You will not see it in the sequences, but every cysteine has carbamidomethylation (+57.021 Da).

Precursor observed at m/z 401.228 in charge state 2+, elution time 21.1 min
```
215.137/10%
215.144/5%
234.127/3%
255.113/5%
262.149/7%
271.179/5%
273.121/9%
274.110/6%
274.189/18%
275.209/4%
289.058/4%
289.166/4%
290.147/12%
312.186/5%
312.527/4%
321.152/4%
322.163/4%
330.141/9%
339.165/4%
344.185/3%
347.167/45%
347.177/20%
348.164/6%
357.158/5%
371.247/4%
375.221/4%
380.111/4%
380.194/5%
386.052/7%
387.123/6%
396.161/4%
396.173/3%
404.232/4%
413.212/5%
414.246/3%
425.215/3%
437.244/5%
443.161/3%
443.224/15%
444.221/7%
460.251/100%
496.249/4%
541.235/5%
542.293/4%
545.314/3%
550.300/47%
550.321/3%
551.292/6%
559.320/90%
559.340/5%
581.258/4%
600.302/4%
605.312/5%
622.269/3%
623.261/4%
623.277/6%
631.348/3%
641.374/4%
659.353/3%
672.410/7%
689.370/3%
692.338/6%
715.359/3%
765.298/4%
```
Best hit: ELVIGDR [very high, 99%]
Modifications: none; Chemical formula: C34H60N10O12; Theoretical neutral mass: 800.4392 Da; Matched intensity: 49%; Cleavages seen: 5 of 6; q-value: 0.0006; Protein match: ATP synthase subunit alpha (atpA, Q57B86); Protein positions: 165-171; Observed mass: 800.441 Da
Fragment ions:
- 460.251: y4
- 559.320: y5
- 347.167: y3
- 443.224: y4-NH3
- 290.147: y2
- 215.137: a2
- 273.121: y2-NH3
- 330.141: y3-NH3
- 672.410: y6
- 542.293: y5-NH3

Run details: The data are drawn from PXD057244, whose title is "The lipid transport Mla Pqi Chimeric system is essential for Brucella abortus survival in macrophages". Organism of origin: Brucella abortus. The protease here was trypsin. The instrument was timsTOF Pro.